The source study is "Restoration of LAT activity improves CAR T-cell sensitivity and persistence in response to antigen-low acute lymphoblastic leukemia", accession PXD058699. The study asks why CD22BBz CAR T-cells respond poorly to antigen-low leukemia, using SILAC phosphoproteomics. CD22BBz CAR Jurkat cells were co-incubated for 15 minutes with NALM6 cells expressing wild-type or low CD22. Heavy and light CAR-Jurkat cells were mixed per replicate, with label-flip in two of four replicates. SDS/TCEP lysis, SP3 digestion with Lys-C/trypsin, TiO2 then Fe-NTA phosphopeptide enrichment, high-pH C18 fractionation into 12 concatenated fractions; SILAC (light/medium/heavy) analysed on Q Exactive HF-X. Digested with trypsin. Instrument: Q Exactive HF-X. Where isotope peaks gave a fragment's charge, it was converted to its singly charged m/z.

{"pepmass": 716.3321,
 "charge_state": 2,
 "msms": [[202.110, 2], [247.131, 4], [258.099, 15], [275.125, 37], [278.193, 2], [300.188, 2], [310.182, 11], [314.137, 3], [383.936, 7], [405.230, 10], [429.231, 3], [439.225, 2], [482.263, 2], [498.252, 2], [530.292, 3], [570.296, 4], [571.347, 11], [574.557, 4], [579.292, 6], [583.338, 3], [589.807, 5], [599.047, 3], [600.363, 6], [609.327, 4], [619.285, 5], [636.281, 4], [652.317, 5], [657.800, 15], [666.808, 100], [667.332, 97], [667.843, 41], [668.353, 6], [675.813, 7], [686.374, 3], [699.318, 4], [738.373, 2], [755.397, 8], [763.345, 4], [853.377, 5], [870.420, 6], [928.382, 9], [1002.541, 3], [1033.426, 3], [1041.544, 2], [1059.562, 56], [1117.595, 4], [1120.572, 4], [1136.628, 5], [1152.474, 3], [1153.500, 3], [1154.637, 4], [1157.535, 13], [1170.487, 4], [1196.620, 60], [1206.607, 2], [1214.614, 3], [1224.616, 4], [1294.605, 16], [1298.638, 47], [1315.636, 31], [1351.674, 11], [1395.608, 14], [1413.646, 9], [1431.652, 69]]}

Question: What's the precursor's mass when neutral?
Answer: From (m/z − 1.00728) × 2 we get 1430.650 Da.

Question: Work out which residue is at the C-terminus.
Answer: Arginine, i.e. R.

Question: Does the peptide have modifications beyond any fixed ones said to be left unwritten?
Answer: Modified: yes (a SILAC label on K4, phosphorylation on S6, a SILAC label on K8 and a heavy SILAC label on R11).

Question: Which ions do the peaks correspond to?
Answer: 667.332 (precursor-H3PO4^2); 1431.652 (precursor); 1196.620 (y10-H3PO4); 1059.562 (y9-H3PO4); 667.843 (precursor-H3PO4^2 iso1); 275.125 (b2); 1294.605 (y10); 1157.535 (y9); 571.347 (y4); 310.182 (y2); 755.397 (y6-H3PO4); 579.292 (b5); 870.420 (y7-H3PO4); 668.353 (y5-H2O); 853.377 (y6); 247.131 (a2); 763.345 (b7-H3PO4); 1002.541 (y8-H3PO4); 686.374 (y5); 314.137 (b3-H2O); 530.292 (y9-H3PO4^2); 439.225 (y3)

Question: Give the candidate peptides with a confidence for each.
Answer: HHGK[Label:2H(4)]DS[Phospho]DK[Label:2H(4)]EER[Label:13C(6)]
ID confidence: almost certain
Could also be: nothing close

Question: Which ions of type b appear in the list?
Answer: b2 and b5.